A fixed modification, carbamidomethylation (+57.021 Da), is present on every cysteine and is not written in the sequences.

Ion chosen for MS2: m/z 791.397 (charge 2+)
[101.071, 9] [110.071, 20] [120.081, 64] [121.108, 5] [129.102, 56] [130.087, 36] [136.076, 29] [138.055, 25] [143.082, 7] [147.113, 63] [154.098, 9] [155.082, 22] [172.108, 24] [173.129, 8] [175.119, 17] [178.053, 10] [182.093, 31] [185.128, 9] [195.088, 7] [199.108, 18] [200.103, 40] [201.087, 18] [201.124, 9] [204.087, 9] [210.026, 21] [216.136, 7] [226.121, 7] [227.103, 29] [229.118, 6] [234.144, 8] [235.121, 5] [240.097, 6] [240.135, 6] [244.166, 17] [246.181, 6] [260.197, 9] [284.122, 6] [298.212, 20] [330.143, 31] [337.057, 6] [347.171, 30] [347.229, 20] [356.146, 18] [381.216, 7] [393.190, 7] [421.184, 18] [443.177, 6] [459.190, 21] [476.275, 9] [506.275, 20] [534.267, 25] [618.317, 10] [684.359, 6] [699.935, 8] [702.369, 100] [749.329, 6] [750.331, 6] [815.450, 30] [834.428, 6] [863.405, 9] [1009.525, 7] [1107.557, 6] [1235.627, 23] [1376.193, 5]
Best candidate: QAFPEGHLPEESLK
Est. probability: 99%
Modifications: none; Intensity explained: 68%; Backbone bonds with an ion: 9 of 13; Protein: Centrosome-associated protein ALMS1 (ALMS1, Q8TCU4); Taxon: Homo sapiens; Observed mass: 1580.779 Da
Annotation:
[101.071, 9] [a1] [110.071, 20] [imm H] [120.081, 64] [imm F] [121.108, 5] [?] [129.102, 56] [y1-H2O] [130.087, 36] [y1-NH3] [136.076, 29] [?] [138.055, 25] [?] [143.082, 7] [?] [147.113, 63] [y1] [154.098, 9] [?] [155.082, 22] [?] [172.108, 24] [a2] [173.129, 8] [SL-CO internal] [175.119, 17] [?] [178.053, 10] [?] [182.093, 31] [b2-H2O] [185.128, 9] [?] [195.088, 7] [GH internal] [199.108, 18] [PE-CO internal] [200.103, 40] [b2] [201.087, 18] [?] [201.124, 9] [SL internal] [204.087, 9] [?] [210.026, 21] [?] [216.136, 7] [?] [226.121, 7] [?] [227.103, 29] [PE internal] [229.118, 6] [?] [234.144, 8] [?] [235.121, 5] [?] [240.097, 6] [?] [240.135, 6] [?] [244.166, 17] [?] [246.181, 6] [?] [260.197, 9] [y2] [284.122, 6] [PEG internal] [298.212, 20] [?] [330.143, 31] [b3-NH3] [337.057, 6] [?] [347.171, 30] [b3] [347.229, 20] [y3] [356.146, 18] [PEE internal] [381.216, 7] [?] [393.190, 7] [?] [421.184, 18] [PEGH internal] [443.177, 6] [PEES internal] [459.190, 21] [?] [476.275, 9] [y4] [506.275, 20] [?] [534.267, 25] [PEGHL internal] [618.317, 10] [y11++] [684.359, 6] [y6-H2O] [699.935, 8] [?] [702.369, 100] [y6] [749.329, 6] [?] [750.331, 6] [?] [815.450, 30] [y7] [834.428, 6] [?] [863.405, 9] [b8-NH3] [1009.525, 7] [y9] [1107.557, 6] [?] [1235.627, 23] [y11] [1376.193, 5] [?]

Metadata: Material from Homo sapiens was analysed. Conditions of this sample: material: ejaculated spermatozoa. The proteins underwent trypsin digestion. Ion dissociation was performed by HCD.